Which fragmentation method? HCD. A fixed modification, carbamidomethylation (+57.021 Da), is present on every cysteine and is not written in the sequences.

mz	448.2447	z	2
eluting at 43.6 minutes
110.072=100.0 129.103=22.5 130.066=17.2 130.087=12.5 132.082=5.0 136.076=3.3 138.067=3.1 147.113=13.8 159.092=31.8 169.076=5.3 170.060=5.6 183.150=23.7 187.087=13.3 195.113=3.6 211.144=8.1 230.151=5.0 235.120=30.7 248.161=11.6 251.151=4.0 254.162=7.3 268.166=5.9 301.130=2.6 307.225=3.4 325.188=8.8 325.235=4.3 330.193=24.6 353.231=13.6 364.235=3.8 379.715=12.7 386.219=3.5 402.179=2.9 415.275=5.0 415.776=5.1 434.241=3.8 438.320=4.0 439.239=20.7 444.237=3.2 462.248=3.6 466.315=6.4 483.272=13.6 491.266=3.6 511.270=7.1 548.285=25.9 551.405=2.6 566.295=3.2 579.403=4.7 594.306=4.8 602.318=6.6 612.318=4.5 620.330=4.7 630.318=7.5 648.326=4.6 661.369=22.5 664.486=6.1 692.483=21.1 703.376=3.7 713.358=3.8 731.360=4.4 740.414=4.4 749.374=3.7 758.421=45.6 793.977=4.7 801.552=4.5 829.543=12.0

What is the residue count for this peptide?
The peptide is 8 residues long.

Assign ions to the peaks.
110.072	imm H
129.103	y1-H2O
130.087	y1-NH3
147.113	y1
159.092	imm W
183.150	int PL-CO
211.144	int PL
230.151	y2-H2O
235.120	b2
248.161	y2
268.166	int PLG
301.130	int GGW
325.188	int PLGG
330.193	b3-H2O
379.715	y7^2+
402.179	int GGWT
434.241	y3
439.239	precursor-H2O^2+
444.237	b5-H2O
462.248	b5
491.266	y4
511.270	int PLGGW
548.285	y5
612.318	int PLGGWT
620.330	a6
630.318	b6-H2O
648.326	b6
661.369	y6
731.360	b7-H2O
740.414	y7-H2O
749.374	b7
758.421	y7

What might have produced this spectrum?
HPLGGWTK
Confidence: 0.99

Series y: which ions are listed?
y1, y2, y3, y4, y5, y6 and y7.

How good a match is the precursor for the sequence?
The expected m/z is 448.2429, making the error +4.1 ppm.